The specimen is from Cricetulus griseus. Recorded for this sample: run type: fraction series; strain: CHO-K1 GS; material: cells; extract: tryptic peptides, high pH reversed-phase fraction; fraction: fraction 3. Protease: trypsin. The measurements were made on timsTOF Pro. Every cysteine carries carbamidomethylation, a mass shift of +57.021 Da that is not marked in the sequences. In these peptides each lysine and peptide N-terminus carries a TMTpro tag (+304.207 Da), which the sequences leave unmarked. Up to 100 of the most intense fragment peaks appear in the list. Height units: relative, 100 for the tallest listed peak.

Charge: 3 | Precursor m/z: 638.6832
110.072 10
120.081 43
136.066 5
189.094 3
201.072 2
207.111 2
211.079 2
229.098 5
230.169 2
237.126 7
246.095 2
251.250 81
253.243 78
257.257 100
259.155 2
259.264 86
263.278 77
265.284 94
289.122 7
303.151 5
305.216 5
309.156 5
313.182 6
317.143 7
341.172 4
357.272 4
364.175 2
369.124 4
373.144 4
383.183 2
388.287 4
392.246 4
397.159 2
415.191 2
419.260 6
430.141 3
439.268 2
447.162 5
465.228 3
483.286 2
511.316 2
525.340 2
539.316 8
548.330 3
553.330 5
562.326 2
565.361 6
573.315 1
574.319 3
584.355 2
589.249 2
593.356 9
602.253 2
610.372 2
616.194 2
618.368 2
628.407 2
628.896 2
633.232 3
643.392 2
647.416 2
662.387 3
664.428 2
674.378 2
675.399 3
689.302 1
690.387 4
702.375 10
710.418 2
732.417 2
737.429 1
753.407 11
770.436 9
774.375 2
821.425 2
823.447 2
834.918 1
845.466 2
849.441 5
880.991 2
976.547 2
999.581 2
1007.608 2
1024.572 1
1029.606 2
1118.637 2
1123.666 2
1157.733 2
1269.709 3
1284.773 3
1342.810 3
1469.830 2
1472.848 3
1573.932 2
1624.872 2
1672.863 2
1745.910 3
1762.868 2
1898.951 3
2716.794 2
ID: NPGEFLQCVNK
Chance of being right: 90%
Modified residues: only the fixed ones | Elemental formula: C72[13C]14H138N18[15N]4O24S | Bond coverage: 5 of 10 | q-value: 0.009 | Taxon: Cricetulus griseus | Measured neutral mass: 1913.028 Da
Explained peaks: 120.081 [Imm-F], 305.216 [intact tag], 419.260 [b1], 548.330 [y2-NH3], 565.361 [y2], 647.416 [y3-NH3], 664.428 [y3], 674.378 [a4], 702.375 [b4], 849.441 [b5]